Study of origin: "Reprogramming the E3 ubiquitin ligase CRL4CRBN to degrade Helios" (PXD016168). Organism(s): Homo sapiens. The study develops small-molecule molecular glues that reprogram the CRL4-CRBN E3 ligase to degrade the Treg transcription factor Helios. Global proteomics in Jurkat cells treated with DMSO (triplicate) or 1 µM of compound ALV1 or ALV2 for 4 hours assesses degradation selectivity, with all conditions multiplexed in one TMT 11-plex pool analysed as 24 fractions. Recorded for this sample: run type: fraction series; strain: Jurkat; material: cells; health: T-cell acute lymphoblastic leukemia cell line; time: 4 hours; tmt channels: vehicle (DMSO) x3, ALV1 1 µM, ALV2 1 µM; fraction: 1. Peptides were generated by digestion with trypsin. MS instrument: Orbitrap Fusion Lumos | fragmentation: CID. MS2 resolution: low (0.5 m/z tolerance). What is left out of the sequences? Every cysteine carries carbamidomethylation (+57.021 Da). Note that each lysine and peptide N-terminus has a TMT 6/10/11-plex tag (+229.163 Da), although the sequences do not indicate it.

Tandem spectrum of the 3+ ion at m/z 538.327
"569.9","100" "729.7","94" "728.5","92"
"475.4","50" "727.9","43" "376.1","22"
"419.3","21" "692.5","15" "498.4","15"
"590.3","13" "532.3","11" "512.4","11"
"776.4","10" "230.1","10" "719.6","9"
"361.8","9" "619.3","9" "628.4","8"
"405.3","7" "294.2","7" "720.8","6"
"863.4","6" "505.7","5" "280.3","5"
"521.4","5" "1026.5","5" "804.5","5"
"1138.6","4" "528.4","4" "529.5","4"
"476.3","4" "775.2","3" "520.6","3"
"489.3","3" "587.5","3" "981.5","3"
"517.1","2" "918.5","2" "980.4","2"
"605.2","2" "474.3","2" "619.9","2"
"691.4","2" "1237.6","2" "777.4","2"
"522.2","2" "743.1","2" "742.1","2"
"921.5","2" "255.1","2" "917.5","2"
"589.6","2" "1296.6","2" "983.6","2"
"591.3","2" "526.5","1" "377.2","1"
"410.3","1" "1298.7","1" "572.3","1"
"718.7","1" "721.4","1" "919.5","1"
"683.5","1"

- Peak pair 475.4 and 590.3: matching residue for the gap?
  They sit 114.9 apart, and that matches aspartate (D) (residue mass 115.0).

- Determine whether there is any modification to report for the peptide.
  Modifications to report: none.

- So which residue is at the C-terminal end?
  Lysine, symbol K.

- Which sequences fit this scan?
  1. KYSWDVK [0.99]

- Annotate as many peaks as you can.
  y2: 475.4
y3: 590.3
y4: 776.4
y5: 863.4
y6: 1026.5
b1: 587.5
b1²⁺: 294.2
b3²⁺: 419.3
b4²⁺: 512.4
b5: 1138.6
b5²⁺: 569.9
b6: 1237.6
b6²⁺: 619.3
b2²⁺ or y1: 376.1
parent-H2O³⁺: 532.3
y2 M+1: 476.3
y3 M+1: 591.3
y4 M+1: 777.4